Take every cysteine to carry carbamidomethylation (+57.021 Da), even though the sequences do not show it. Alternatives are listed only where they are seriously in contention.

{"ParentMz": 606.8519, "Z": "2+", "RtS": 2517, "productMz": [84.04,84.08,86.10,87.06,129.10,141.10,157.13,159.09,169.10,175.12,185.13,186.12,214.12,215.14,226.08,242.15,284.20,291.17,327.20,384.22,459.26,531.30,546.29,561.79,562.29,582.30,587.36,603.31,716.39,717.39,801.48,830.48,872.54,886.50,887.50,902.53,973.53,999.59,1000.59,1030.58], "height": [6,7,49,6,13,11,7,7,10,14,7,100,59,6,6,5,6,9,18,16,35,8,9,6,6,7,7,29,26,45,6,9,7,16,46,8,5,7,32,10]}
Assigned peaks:
291.17 → y3
459.26 → y5
546.29 → y6
603.31 → y7
716.39 → y8
886.50 → y10
999.59 → y11
214.12 → b2
327.20 → b3
384.22 → b4
129.10 → y1-H2O
87.06 → a1
186.12 → a2
141.10 → int. PA-CO
169.10 → int. PA
284.20 → int. LGI
84.08 → imm. K-NH3
86.10 → imm. L/I
Peptide call: NVLGIIGSPASGK
Estimated confidence: 0.99
Modifications: none | Chemical formula: C53H93N15O17 | Error: +1.5 ppm | Matched intensity: 62% | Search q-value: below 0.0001 | From protein: Fructose transport system kinase (RAM_46850, A0A9R0UFN7) | Protein's organism: Amycolatopsis mediterranei | Observed mass: 1211.689 Da | Order not fixed by the main ion series: N1-V2, P9-A10, S11-K13

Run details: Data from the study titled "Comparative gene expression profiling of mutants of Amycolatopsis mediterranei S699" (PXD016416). Sample origin: Amycolatopsis mediterranei S699. Recorded for this sample: material: cells. The enzyme used for digestion was trypsin. Data were collected on Q Exactive.